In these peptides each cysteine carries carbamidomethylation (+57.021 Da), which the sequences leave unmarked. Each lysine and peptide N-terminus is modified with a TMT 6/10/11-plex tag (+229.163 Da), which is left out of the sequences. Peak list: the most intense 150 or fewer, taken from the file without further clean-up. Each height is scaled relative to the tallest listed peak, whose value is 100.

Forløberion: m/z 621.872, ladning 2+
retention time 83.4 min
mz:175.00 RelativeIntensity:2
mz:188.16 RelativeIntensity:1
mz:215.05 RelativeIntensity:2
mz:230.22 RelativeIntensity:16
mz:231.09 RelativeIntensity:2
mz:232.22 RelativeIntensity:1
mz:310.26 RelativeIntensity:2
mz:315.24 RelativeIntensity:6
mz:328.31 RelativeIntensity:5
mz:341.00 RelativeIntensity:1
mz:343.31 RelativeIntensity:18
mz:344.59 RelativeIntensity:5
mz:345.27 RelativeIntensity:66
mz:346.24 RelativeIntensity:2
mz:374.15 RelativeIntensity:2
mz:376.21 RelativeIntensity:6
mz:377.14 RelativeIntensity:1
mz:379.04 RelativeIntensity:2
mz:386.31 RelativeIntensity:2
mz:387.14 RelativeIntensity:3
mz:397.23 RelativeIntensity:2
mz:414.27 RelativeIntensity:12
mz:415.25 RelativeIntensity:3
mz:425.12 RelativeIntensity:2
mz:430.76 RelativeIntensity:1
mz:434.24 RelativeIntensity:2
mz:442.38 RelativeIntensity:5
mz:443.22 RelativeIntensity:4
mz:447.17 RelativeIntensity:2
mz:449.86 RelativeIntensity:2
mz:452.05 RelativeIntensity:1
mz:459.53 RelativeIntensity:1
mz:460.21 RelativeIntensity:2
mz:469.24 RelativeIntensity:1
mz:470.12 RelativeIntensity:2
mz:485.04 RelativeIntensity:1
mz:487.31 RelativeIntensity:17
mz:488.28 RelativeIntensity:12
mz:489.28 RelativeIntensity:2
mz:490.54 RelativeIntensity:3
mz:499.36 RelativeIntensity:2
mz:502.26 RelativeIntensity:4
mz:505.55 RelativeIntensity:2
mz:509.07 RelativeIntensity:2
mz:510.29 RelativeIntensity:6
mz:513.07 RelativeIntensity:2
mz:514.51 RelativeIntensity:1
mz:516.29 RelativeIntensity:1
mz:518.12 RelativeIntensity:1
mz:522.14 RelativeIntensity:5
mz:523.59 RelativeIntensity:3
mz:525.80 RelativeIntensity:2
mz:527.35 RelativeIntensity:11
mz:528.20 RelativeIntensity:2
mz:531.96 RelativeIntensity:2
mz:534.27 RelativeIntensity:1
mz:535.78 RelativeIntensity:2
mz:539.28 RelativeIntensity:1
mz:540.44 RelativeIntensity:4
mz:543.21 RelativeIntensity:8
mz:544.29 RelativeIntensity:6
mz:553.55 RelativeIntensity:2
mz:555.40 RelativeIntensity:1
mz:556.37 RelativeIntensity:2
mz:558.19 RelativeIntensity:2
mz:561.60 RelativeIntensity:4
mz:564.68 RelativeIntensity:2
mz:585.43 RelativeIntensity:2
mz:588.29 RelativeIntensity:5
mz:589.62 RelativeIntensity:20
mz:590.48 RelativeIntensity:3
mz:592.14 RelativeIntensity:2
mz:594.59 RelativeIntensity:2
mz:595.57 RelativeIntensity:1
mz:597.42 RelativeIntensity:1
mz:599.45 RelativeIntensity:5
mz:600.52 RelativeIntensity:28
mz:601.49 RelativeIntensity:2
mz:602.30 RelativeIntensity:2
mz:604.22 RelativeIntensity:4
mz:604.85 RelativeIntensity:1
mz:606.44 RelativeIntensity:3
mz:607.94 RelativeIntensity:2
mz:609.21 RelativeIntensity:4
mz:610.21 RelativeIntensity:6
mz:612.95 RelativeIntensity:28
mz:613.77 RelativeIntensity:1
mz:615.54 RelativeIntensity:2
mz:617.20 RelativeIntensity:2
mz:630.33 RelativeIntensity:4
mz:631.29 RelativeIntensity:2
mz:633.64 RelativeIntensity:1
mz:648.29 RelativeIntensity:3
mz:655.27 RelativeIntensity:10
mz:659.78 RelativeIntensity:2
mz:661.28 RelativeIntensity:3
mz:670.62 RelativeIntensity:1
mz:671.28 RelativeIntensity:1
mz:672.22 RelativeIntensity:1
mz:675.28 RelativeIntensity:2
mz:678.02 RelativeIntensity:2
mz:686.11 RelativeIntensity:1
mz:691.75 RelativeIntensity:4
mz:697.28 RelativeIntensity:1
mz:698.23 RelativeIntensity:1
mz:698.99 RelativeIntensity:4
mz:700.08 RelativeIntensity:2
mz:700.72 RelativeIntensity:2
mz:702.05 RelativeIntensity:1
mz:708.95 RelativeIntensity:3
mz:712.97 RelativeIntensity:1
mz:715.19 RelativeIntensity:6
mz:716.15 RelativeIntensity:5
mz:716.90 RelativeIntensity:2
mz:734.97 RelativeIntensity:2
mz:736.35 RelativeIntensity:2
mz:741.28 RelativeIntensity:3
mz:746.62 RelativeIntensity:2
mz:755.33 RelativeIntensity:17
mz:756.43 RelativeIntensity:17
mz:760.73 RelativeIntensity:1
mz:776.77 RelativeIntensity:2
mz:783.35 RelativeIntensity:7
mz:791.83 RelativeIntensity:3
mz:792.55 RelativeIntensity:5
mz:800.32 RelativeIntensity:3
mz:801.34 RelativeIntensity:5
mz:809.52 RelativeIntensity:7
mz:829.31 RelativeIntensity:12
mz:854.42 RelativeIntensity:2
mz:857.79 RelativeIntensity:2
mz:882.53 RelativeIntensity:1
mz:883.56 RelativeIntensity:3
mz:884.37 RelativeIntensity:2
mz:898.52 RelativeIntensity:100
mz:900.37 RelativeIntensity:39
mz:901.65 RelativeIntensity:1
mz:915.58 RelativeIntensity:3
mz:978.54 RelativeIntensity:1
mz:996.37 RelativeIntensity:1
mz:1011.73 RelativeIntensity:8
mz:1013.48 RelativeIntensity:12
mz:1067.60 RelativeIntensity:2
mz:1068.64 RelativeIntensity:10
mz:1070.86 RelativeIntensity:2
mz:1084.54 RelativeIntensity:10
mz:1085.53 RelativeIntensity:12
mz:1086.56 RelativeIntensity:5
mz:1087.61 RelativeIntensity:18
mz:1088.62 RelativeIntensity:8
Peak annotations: 315.24 = a1+ | 343.31 = b1+ | 345.27 = y3+ | 414.27 = b2+ | 527.35 = b3+ | 528.20 = b3+ isotope | 588.29 = y5+ | 612.95 = precursor-H2O++ | 655.27 = b4+ | 783.35 = b5+ | 829.31 = y7+ | 898.52 = b6+ | 900.37 = y8+ | 1011.73 = b7+ | 1068.64 = b8+
Ranking: {"LALQQDLGR": "99%"}
Modified residues: only the fixed ones
Formula: C51[13C]4H96N15[15N]O16
Calculated mass: 1241.7295 Da
Share of listed intensity explained: 40%
Cleavages seen: 8 of 8
Neutral mass: 1241.729 Da
Cleavage: one end was not made by the enzyme
Stretches of unproven order: none

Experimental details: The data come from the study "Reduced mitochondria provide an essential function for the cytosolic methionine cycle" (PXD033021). The sample is from Paratrimastix pyriformis. Sample details: material: cells; tmt channels: differential centrifugation subcellular fractions (LOPIT). Digest: trypsin. Which instrument and fragmentation? Orbitrap Fusion and CID. Low-resolution MS/MS; allow 0.5 m/z on fragment masses.